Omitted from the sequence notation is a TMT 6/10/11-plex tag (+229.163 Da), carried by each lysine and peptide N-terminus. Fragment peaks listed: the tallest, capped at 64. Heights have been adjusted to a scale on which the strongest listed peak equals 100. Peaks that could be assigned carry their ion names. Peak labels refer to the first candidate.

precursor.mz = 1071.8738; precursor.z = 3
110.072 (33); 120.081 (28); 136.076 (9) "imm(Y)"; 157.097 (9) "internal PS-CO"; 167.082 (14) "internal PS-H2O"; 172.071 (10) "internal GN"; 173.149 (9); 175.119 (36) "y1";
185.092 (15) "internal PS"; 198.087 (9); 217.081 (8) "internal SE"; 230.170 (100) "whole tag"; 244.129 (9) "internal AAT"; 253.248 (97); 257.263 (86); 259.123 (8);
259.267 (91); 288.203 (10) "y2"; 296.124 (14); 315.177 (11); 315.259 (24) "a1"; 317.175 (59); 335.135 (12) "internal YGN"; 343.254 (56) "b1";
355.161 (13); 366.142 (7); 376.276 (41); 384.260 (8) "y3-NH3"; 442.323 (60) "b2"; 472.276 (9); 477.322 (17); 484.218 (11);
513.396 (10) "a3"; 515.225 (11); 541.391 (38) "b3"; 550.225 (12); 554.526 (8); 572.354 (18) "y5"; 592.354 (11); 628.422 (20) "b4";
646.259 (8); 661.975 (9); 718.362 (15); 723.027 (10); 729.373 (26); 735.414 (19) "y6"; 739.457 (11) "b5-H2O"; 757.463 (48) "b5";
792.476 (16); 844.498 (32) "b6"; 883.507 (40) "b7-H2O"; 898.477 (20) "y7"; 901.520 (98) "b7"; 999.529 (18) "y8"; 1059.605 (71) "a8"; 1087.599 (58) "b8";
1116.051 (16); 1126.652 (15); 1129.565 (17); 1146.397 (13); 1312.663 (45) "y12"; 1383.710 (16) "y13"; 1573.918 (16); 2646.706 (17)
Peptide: IVVSESGWPSEGGTGASAGNAATYYGNLIR 0.99
Mods: only the fixed ones
Chemical formula: C138[13C]4H218N37[15N]O47
Intensity explained: 55%
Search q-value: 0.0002
Residues the ladder does not order: P9-S17, G19-A22, G26-L28

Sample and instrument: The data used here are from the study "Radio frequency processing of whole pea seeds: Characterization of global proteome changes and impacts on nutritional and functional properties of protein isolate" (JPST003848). The sample material stems from Lathyrus oleraceus subsp. oleraceus. Recorded for this sample: material: seed protein isolate. Digestion enzyme: trypsin. Source instrument: Q Exactive.